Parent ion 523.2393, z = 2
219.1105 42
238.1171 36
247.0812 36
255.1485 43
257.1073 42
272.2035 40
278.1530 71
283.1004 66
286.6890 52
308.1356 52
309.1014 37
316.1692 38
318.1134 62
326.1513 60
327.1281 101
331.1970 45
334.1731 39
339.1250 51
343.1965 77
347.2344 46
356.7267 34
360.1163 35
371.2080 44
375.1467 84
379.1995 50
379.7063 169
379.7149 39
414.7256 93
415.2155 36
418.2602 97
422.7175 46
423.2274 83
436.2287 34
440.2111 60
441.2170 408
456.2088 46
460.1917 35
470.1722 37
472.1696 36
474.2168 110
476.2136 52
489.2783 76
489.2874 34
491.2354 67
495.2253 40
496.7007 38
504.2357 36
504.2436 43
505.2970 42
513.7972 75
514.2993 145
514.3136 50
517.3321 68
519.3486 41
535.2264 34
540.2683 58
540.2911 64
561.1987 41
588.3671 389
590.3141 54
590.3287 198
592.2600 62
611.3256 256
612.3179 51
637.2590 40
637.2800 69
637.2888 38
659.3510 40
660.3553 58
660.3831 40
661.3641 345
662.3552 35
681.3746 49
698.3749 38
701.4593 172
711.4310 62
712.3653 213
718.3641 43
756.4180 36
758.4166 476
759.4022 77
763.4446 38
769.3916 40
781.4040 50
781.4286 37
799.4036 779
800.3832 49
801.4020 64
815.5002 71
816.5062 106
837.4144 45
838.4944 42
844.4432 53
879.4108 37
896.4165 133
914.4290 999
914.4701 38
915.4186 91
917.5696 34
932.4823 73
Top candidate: MDSTAVYMK
Conf.: high
Modified residues: none | Calculated monoisotopic mass: 1044.4620 Da | Mass error: +2.0 ppm | Bonds covered: 7 of 8 | Protein: SCP2 domain-containing protein (NEF87_003518, A0ABY6HUN1) | Location: 97-105 | Measured neutral mass: 1044.464 Da
Fragment annotation: 278.1530 y2; 441.2170 y3; 540.2911 y4; 611.3256 y5; 712.3653 y6; 799.4036 y7; 896.4165 y8-H2O; 914.4290 y8
Apparently also in the isolation window: LSSPATLNSR, 2+, precursor 523.29. Ions: 489.2783 y4; 590.3287 y5; 661.3641 y6; 758.4166 y7; 932.4823 y9

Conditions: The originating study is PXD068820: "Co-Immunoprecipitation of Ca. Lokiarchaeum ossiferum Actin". Organism: Candidatus Lokiarchaeum ossiferum. The sample: material: formaldehyde-crosslinked cell lysate; treatment: anti-Lokiactin antibody pull-down; extract: immunoprecipitation, on-bead digest. Cleavage enzyme: trypsin. The data come from timsTOF HT.